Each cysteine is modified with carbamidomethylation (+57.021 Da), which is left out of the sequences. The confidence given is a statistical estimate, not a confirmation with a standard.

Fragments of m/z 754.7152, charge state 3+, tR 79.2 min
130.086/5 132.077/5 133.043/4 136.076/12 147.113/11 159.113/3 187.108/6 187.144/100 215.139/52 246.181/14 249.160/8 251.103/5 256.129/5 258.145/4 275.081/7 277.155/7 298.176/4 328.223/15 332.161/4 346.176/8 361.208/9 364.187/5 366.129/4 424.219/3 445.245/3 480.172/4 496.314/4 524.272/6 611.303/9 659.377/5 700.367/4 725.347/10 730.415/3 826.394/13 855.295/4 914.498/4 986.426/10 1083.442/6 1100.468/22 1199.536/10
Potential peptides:
  TILYSVATTLVNCTNSYDVK (0.99)
Modifications: only the fixed ones
Precursor mass error: -0.5 ppm
Bonds covered: 12 of 19
Residues whose order the peaks leave open: T1-I2, Y4-L10
Fragment ions: 130.09 (y1-17), 133.04 (imm. C(cam)), 136.08 (imm. Y), 147.11 (y1), 159.11 (internal SV-28), 187.11 (internal SV), 187.14 (a2), 215.14 (b2), 246.18 (y2), 249.16 (internal LY-28), 251.10 (internal YS), 258.15 (internal SVA), 275.08 (internal NC), 277.16 (internal LY), 328.22 (b3), 346.18 (internal LYS-18), 361.21 (y3), 364.19 (internal LYS), 366.13 (internal SYD), 480.17 (internal NSYD), 524.27 (y4), 611.30 (y5), 659.38 (b6-18), 725.35 (y6), 730.42 (b7-18), 826.39 (y7), 986.43 (y8), 1083.44 (y9-17), 1100.47 (y9), 1199.54 (y10)

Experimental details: Sample origin: Homo sapiens. Experimental condition: clinical group: histologically normal; time: fetal; material: heart; extract: SDS-PAGE gel protein fractionation; method: gel fractionation, LTQ Orbitrap Velos; fraction: 10. Protein digestion was performed with trypsin. Method used for fragmentation: HCD.